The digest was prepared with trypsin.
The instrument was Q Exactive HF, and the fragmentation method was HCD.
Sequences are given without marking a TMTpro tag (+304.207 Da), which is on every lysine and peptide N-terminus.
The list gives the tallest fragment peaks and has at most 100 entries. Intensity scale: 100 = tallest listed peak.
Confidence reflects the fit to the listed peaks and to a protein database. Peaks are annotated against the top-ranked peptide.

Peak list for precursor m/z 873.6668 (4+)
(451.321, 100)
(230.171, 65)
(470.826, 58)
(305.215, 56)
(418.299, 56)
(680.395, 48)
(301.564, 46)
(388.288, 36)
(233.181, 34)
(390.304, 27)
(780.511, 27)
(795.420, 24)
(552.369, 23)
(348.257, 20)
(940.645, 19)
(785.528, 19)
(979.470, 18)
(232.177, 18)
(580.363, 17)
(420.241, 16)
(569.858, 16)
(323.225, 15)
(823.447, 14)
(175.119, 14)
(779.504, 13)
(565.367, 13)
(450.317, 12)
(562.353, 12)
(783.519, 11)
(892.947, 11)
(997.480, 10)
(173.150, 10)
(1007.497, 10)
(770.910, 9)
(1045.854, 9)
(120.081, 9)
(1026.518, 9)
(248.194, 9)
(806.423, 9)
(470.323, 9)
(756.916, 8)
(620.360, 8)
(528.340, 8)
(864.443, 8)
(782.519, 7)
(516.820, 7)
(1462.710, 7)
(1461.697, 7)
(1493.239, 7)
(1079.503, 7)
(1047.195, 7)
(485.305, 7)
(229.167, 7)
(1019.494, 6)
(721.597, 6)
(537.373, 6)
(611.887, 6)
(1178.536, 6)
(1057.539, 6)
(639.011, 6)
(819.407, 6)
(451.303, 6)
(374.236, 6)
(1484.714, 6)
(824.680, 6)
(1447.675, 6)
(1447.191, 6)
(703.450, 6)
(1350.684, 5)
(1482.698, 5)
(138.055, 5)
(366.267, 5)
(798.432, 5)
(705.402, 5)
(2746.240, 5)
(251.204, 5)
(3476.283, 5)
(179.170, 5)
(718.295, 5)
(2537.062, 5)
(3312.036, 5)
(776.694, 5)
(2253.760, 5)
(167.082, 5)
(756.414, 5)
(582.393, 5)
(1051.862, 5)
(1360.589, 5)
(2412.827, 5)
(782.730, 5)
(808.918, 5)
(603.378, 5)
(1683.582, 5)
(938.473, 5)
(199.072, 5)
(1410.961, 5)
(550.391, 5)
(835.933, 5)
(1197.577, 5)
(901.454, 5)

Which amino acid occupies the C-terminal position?
Lysine [K].

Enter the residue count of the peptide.
The peptide is 18 residues long.

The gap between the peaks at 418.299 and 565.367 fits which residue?
The residue mass of phenylalanine (F) is 147.068, which matches the gap of 147.068.

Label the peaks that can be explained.
451.321 = y1; 940.645 = y3; 470.826 = y3^2+; 528.340 = y4^2+; 418.299 = b1; 565.367 = b2; 680.395 = b3; 795.420 = b4; 569.858 = y5-H3PO4^2+; 756.414 = y8-H3PO4^2+; 864.443 = b5-H3PO4; 979.470 = b6-H3PO4; 770.910 = b8-H3PO4^2+; 892.947 = b10-H3PO4^2+; 1079.503 = b13-H3PO4^2+; 390.304 = a1; 537.373 = a2; 806.423 = internal DEKE; 120.081 = imm(F); 305.215 = intact tag; 756.916 = y8-H3PO4^2+ M+1

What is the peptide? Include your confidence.
LFDDS[Phospho]DEKEDEEDT[Phospho]DGKK, 0.99

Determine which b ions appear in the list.
b1, b2, b3 and b4.

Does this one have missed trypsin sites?
Missed after K8 and K17; count 2.

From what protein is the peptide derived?
17S U2 SnRNP complex component HTATSF1 (Htatsf1, Q8BGC0), residues 675 to 692.